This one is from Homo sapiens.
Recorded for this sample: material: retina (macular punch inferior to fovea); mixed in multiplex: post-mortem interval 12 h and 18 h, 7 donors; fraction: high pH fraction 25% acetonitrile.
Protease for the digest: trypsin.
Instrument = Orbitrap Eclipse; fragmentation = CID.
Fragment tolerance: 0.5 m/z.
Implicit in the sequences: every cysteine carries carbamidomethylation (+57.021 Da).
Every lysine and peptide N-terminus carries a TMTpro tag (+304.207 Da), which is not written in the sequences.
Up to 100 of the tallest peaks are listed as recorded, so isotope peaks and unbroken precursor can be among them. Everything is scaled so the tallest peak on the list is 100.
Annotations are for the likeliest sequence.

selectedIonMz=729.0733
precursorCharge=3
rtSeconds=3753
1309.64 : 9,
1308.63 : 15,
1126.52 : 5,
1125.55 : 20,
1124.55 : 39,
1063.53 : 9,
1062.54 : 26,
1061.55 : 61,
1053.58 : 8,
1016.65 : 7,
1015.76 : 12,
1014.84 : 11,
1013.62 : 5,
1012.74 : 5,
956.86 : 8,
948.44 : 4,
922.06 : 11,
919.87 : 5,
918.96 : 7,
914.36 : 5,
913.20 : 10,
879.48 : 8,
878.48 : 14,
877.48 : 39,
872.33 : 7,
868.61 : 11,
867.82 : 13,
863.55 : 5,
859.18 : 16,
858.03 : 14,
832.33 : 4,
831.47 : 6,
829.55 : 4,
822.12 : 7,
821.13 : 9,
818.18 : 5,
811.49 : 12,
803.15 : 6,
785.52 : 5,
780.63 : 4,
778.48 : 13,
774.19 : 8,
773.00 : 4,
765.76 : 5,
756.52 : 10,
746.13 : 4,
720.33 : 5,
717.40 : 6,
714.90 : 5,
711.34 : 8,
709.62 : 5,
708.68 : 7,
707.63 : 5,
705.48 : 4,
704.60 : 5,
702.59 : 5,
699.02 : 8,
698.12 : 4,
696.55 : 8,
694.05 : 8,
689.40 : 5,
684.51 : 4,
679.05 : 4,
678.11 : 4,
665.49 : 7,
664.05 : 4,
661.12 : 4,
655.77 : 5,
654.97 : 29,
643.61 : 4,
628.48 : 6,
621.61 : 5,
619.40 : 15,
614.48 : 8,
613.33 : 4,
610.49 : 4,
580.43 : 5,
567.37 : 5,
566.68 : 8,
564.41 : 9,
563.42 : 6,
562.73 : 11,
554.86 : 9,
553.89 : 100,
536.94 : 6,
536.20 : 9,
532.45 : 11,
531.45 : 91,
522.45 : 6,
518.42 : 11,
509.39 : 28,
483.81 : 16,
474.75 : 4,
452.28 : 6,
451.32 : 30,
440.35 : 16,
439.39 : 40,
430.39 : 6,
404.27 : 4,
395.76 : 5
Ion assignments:
mz,ion
439.39,y5++
451.32,y1+
452.28,y1+ 13C
518.42,b7-H2O++
531.45,y7++
553.89,b8-H2O++
562.73,b8++
564.41,y2+
566.68,y8++
619.40,b9++
654.97,b10++
665.49,y3+
811.49,b13++
867.82,b14++
877.48,y5+
878.48,y5+ 13C
1053.58,b7+
1061.55,y7+
1062.54,y7+ 13C
1124.55,b8+
1125.55,b8+ 13C
1308.63,b10+
1309.64,b10+ 13C
Leading candidate: ADLQFSSAP[Oxidation]APDTLK, likely
Measured neutral mass: 2184.198 Da